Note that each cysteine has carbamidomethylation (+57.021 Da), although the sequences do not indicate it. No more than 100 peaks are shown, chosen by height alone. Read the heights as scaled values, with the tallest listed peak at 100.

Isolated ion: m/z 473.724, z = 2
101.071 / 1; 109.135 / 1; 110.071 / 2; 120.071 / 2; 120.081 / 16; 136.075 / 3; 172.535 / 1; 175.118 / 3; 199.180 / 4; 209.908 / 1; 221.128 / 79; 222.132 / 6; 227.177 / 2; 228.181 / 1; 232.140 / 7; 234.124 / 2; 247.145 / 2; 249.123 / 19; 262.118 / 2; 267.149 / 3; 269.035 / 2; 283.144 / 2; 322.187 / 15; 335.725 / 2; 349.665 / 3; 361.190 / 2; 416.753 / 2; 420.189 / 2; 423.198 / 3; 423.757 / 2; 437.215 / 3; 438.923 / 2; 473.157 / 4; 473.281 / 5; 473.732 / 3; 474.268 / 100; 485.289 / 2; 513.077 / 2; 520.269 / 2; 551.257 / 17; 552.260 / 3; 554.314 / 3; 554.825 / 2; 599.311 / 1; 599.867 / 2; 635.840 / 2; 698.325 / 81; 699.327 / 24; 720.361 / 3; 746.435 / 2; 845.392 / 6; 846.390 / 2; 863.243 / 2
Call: TFFNDFR
Conf.: 99%
Chemical formula: C45H59N11O12 | Monoisotopic mass: 945.4345 Da | Bonds covered: 6 of 6 | Precursor neutral mass: 945.433 Da | Order not shown by the fragments: none
Labelled peaks: imm. F 120.08, y1 175.12, a2 221.13, a2 M+1 222.13, int(FN-CO) 234.12, b2 249.12, int(FN) 262.12, y2 322.19, y5 2+ 349.67, y3-NH3 420.19, y6 2+ 423.20, y3 437.22, y4 551.26, y4 M+1 552.26, y5 698.33, y5 M+1 699.33, y6 845.39, y6 M+1 846.39

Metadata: Sample details: run type: standard. For these spectra the fragmentation method was HCD. The peptides are synthetic standards.